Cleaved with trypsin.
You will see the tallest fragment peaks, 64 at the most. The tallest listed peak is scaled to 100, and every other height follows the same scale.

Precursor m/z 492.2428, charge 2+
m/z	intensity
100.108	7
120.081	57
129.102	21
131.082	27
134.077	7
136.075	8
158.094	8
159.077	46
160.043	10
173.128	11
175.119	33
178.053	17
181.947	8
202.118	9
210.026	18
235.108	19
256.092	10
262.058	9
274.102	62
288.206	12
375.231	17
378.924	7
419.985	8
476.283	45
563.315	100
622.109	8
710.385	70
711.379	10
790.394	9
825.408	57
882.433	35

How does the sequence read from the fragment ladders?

The precursor at m/z 492.2428 with charge 2+ has a neutral mass of 982.471 Da.

y ladder, starting at 19.018 for water plus a proton, read from the C-terminus:
y1 175.119: +156.101 = R
y2 288.206: +113.087 = L/I
y3 375.231: +87.025 = S
y4 476.283: +101.052 = T
y5 563.315: +87.032 = S
y6 710.385: +147.070 = F
y7 825.408: +115.023 = D
y8 882.433: +57.025 = G
MH+ exceeds the last y ion by 101.05, corresponding to T

The b ions, taken from the N-terminus, build up from a proton (1.007):
b2 159.077: +158.070 = maybe A + S, or G + T; order not shown
b3 274.102: +115.025 = D

Peptide matched to the spectrum: TGDFSTSLR, computed mass 982.472 Da. The steps do not tell L from I, so the letters chosen there are not shown by the ladders.

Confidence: secure
Matched peaks: y1 at 175.119, y2 at 288.206, y3 at 375.231, y4 at 476.283, y5 at 563.315, y6 at 710.385, y7 at 825.408, y8 at 882.433, b2 at 159.077, b3 at 274.102, y1-NH3 at 158.094, b3-H2O at 256.092, a2 at 131.082, int(FS) at 235.108, immonium F at 120.081